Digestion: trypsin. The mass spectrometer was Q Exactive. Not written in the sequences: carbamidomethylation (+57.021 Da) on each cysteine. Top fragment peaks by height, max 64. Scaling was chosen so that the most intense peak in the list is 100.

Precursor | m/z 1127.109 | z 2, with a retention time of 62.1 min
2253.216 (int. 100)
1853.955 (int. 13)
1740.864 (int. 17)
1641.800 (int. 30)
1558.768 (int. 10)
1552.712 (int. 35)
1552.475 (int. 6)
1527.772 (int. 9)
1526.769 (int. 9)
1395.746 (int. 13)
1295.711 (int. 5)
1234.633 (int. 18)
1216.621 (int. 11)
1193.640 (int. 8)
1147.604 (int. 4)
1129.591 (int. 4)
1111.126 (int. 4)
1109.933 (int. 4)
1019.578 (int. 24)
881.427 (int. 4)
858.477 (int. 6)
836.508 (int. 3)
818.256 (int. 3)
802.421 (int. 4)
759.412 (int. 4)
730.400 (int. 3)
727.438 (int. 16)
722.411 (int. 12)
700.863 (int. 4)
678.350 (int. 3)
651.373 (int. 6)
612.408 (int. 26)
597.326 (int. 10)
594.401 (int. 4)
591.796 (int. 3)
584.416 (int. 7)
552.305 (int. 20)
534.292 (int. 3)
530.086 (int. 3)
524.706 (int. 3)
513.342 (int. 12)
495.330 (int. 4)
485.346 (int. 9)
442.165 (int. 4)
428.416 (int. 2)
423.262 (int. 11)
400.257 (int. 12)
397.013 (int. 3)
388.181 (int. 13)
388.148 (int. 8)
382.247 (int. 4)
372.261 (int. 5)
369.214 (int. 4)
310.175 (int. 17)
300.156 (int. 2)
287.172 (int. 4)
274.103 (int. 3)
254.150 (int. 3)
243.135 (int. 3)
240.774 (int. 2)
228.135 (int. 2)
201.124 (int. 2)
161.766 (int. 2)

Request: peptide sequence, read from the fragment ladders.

In neutral form, the 2+ precursor at m/z 1127.109 has a mass of 2252.203 Da.

y ladder (C-terminus first), start = water + proton (19.018):
y2 310.175: +291.157 = a gap consistent with K + Y
y3 423.262: +113.087 = L/I
y4 552.305: +129.043 = E
y5 651.373: +99.068 = V
y6 722.411: +71.038 = A
y? 1019.578: +297.167 = an unassigned stretch
y? 1193.640: +174.062 = a gap consistent with S + S
y? 1395.746: +202.106 = a gap consistent with T + T
y? 1526.769: +131.023 = M
y? 1641.800: +115.031 = D
y? 1740.864: +99.064 = V
y? 1853.955: +113.091 = L/I
From the last y ion to the whole peptide (MH+): 399.26 = an unassigned stretch

b fragments, read from the N-terminus, starting with one proton (1.007):
b? 287.172: +286.165 = an unassigned stretch
b? 400.257: +113.085 = L/I
b? 513.342: +113.085 = L/I
b? 612.408: +99.066 = V
b? 727.438: +115.030 = D
b? 858.477: +131.039 = M
b? 1147.604: +289.127 = an unassigned stretch
b? 1234.633: +87.029 = S

b 1147.604 plus y 1193.640 differs from the neutral mass plus two protons by 87.03 = S

Result: [gap 286.165]LLVDM[gap 202.106]SS[gap 297.167]AVEL[gap 291.157], incomplete where a mass is shown. L = Leu or Ile.

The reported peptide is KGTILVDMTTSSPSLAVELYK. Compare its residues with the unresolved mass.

286.165 Da is KGT, whose residues add up to 286.164.
202.106 Da is TT, whose residues add up to 202.095.
297.167 Da is PSL, whose residues add up to 297.169.
291.157 Da is YK, whose residues add up to 291.158.
Calculated mass 2252.197 Da; observed 2252.203 Da.

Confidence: high
What each peak is: {"p": 2253.216, "y15": 1641.800, "b6": 612.408, "y9": 1019.578, "y4": 552.305, "b12": 1234.633, "y16": 1740.864, "y2": 310.175, "b7": 727.438, "y13": 1395.746, "y17": 1853.955, "y6": 722.411, "b5": 513.342, "b4": 400.257, "b12-H2O": 1216.621, "y3": 423.262, "y11 2+": 597.326, "y14 isotope": 1527.772, "y14": 1526.769, "a5": 485.346, "y11": 1193.640, "a6": 584.416, "b8": 858.477, "y5": 651.373, "a4": 372.261, "b6-H2O": 594.401, "internal-PSLA": 369.214, "b4-H2O": 382.247, "b11-H2O": 1129.591, "b5-H2O": 495.330, "b3": 287.172, "b11": 1147.604, "b14-H2O 2+": 700.863, "internal-EL": 243.135, "y4-H2O": 534.292, "internal-AVE": 300.156, "internal-SL": 201.124}